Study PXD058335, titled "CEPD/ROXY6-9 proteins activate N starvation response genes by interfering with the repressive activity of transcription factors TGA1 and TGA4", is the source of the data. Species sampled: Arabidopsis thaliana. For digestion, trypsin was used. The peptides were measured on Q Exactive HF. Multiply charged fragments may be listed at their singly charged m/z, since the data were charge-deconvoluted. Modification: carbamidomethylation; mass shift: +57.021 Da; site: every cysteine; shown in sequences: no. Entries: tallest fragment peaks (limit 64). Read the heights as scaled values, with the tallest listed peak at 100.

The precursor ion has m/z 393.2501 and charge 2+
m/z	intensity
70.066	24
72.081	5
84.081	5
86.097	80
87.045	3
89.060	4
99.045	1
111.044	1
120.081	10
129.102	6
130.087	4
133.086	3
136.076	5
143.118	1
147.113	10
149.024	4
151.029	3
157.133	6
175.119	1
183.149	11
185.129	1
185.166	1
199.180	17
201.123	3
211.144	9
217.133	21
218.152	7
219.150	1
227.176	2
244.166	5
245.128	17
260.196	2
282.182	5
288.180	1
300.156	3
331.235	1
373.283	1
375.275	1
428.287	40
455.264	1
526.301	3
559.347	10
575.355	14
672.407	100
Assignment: LPFPIAK
Match confidence: 50%
Other possibilities: LPFPLAK, 50%
Neutral mass: 784.486 Da
Interpreted peaks (top candidate): {"70.066": "immonium P", "84.081": "immonium K-NH3", "86.097": "immonium L/I", "120.081": "immonium F", "129.102": "y1-H2O", "130.087": "y1-NH3", "147.113": "y1", "157.133": "internal IA-CO", "183.149": "a2", "185.129": "internal IA", "201.123": "y2-NH3", "211.144": "b2", "217.133": "internal PF-CO", "218.152": "y2", "245.128": "internal PF", "282.182": "internal PIA", "288.180": "y5(2+)", "331.235": "y3", "428.287": "y4", "455.264": "b4", "526.301": "internal PFPIA", "575.355": "y5", "672.407": "y6"}